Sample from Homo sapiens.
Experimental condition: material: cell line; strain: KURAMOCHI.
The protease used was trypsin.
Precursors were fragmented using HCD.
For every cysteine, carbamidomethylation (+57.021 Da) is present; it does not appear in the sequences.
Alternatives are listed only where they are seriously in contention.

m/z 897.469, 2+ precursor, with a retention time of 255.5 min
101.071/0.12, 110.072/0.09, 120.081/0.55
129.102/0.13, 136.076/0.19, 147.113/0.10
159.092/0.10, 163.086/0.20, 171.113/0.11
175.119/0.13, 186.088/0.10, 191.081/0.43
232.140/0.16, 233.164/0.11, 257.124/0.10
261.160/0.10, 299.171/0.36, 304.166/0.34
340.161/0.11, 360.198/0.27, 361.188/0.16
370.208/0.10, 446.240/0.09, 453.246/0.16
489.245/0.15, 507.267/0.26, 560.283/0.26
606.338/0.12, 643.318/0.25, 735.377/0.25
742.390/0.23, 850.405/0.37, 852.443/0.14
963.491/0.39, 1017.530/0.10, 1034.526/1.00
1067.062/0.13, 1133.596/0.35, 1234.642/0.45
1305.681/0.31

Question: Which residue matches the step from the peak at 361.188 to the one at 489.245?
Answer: The observed gap, 128.057, agrees with the residue mass of glutamine (Q), 128.059.

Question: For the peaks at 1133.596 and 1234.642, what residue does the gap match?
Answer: Difference 101.046, in line with threonine (T) (residue mass 101.048).

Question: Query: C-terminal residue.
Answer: Arginine (R).

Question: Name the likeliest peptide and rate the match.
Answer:
* (+43.01)-FLGQATVALDEVFGAGR, 0.99

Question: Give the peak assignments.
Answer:
- Imm-Q, 101.071
- Imm-F, 120.081
- a1, 163.086
- int. LG, 171.113
- y1, 175.119
- int. GQ, 186.088
- b1, 191.081
- y2, 232.140
- int. GQA, 257.124
- int. LGQ, 299.171
- b2, 304.166
- y4, 360.198
- b3, 361.188
- int. LGQA, 370.208
- b4, 489.245
- y5, 507.267
- b5, 560.283
- y6, 606.338
- b6-H2O, 643.318
- y7, 735.377
- b7-H2O, 742.390
- y8, 850.405
- y9, 963.491
- y10, 1034.526
- y11, 1133.596
- y12, 1234.642
- y13, 1305.681

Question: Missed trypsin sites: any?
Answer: Count: 0.